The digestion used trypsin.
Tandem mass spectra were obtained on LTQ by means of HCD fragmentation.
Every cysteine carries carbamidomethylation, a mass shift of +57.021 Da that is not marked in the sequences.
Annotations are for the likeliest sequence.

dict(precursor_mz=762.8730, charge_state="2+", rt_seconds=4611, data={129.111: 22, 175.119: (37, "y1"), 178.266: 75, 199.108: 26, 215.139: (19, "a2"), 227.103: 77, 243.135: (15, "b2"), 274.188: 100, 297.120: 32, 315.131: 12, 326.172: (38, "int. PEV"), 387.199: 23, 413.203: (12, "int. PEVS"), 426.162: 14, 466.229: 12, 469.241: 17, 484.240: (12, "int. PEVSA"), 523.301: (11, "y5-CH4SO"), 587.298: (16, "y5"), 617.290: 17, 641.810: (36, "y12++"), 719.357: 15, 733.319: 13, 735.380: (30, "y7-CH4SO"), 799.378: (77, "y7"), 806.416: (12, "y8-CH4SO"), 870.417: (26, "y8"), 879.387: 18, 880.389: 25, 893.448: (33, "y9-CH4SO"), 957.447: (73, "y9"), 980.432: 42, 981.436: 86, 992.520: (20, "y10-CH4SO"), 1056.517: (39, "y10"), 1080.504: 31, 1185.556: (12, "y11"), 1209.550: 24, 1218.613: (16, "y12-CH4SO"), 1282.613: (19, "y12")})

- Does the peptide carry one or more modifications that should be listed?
  Yes. Reportable: oxidation on M10.

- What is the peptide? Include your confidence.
  1. IEPEVSAPDM[Oxidation]PAPR [99%]

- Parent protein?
  Hypothetical conserved protein (RHE_CH02327, Q2K7S9), residues 236 to 249.